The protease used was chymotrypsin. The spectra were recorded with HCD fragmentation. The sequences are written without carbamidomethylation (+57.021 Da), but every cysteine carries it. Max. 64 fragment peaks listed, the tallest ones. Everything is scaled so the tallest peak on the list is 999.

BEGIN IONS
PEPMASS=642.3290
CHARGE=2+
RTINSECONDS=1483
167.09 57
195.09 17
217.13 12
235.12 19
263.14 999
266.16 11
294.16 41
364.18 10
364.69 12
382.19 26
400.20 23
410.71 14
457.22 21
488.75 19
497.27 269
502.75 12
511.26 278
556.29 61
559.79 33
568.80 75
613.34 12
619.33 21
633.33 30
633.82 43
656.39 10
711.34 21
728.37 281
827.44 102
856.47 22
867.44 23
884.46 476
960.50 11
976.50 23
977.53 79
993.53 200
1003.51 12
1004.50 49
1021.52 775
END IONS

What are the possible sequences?
RLTQNDVGHPF (prob. 99%)

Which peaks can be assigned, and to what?
167.09 is internal GH-CO; 195.09 is internal GH; 235.12 is internal HP; 263.14 is y2; 294.16 is internal VGH; 364.69 is b6++; 382.19 is y3-H2O; 400.20 is y3; 457.22 is y4; 502.75 is b9-NH3++; 511.26 is b9++; 556.29 is y5; 559.79 is b10++; 613.34 is b5; 633.33 is parent-H2O++; 633.82 is parent-NH3++; 711.34 is b6-NH3; 728.37 is b6; 827.44 is b7; 856.47 is a8; 867.44 is b8-NH3; 884.46 is b8; 993.53 is a9; 1003.51 is b9-H2O; 1004.50 is b9-NH3; 1021.52 is b9

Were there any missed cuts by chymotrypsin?
1 in total, after L2.

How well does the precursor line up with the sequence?
Calculation gives m/z 642.3282, hence an error of +1.3 ppm.

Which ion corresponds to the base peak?
The signal at m/z 263.14 is annotated y2: the last 2 residues (PF), charge 1+.

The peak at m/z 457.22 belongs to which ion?
Assignment for m/z 457.22: y4, i.e. the last 4 residues (GHPF), charge 1+.